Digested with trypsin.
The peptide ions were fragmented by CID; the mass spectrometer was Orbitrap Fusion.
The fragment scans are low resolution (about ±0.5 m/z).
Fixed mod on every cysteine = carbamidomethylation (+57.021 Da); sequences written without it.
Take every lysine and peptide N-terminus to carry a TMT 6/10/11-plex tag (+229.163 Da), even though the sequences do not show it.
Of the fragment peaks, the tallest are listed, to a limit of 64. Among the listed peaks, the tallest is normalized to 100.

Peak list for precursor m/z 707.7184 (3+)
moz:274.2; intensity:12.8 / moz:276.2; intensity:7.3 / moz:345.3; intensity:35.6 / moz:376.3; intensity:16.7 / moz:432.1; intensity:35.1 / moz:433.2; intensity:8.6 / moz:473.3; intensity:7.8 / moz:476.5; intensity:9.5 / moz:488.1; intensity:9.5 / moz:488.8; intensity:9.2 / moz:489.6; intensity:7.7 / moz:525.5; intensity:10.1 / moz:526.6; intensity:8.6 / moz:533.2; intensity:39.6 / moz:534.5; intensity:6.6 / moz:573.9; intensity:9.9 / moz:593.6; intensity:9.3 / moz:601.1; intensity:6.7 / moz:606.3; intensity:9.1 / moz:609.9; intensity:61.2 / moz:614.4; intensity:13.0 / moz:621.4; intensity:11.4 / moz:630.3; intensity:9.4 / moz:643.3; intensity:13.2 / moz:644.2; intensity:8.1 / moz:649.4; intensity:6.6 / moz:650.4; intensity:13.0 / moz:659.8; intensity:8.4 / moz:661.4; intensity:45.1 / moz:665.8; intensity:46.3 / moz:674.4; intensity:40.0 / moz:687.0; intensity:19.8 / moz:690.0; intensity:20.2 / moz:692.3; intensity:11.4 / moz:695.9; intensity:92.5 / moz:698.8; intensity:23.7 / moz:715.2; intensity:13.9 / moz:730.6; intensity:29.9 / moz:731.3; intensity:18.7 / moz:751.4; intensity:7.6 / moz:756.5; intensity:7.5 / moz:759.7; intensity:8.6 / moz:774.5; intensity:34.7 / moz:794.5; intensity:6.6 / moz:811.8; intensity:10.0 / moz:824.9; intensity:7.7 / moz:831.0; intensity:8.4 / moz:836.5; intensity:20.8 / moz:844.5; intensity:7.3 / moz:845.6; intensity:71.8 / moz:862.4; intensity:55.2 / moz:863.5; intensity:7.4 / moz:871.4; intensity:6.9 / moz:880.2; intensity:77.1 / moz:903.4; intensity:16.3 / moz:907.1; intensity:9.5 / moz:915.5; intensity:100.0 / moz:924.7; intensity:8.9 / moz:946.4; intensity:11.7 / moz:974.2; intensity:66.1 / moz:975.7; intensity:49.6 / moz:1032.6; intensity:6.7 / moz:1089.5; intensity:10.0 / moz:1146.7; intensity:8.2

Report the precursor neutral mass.
2120.133 Da, calculated as (m/z − 1.00728) × 3.

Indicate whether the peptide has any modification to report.
Nope.

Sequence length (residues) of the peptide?
Its length is 17 residues.

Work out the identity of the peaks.
274.2  y2
345.3  y3
432.1  y4
533.2  y5
661.4  y6
774.5  y7
903.4  y8
1032.6  y9
573.9  y10^2
630.3  y11^2
715.2  b5
862.4  b6
975.7  b7
1089.5  b8
609.9  b9^2
674.4  b10^2
731.3  b11^2
845.6  b13^2
924.7  b15^2
974.2  b16^2
643.3  y6-H2O
756.5  y7-H2O
621.4  y11-H2O^2
751.4  y13-H2O^2
844.5  b6-H2O
836.5  b13-H2O^2
880.2  b14-H2O^2
915.5  b15-H2O^2
433.2  y4 M+1
863.5  b6 M+1

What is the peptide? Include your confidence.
{"TVGDLFLNEELQTSAVR": "99%"}